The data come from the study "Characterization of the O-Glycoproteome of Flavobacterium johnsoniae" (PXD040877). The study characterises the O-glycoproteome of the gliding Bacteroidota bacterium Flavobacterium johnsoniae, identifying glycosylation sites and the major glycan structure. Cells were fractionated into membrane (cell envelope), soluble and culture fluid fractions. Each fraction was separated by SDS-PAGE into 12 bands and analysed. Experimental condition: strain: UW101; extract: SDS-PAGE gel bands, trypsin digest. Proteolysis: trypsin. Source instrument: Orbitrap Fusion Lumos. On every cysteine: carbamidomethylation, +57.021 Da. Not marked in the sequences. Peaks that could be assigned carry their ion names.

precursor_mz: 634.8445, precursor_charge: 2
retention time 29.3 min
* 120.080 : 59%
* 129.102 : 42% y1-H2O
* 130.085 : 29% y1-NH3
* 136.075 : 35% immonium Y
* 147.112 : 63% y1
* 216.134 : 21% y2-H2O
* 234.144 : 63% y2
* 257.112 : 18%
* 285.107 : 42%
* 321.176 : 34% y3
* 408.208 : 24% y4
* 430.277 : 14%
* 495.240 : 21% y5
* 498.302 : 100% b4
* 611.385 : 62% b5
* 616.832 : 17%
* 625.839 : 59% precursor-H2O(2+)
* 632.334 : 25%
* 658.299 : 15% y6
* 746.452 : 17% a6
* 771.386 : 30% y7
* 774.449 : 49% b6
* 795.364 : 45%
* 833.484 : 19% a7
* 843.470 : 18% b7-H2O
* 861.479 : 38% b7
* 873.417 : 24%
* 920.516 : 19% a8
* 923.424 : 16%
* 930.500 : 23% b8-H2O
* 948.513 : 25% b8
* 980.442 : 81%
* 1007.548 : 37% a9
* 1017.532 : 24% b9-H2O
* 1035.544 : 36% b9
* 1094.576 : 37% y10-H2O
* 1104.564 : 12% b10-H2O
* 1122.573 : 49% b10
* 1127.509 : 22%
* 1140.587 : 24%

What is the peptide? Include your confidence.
{"RLIDIYSSSSK": "99%"}

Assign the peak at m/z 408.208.
m/z 408.208 is identified as y4, representing the last 4 residues (SSSK), charge 1+.

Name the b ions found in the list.
b4, b5, b6, b7, b8, b9 and b10.

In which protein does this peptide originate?
Small ribosomal subunit protein uS10 (rpsJ, A5FMY2), residues 71 to 81.

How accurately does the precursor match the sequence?
Calc. m/z 634.8459, error -2.2 ppm.